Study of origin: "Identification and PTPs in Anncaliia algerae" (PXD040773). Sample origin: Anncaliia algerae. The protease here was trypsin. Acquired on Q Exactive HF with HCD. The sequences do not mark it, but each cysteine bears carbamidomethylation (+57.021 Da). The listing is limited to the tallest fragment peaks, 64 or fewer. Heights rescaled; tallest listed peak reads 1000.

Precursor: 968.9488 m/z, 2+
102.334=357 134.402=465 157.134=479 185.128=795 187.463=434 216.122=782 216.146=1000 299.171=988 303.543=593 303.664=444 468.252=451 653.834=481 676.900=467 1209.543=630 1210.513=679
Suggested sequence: AINASEAASDFSGTFSAYK (prob. 60%) / something unlisted (prob. 40%)
Labelled peaks: y4+ (468.252), y11+ (1209.543), b2+ (185.128), b3+ (299.171), a2+ (157.134)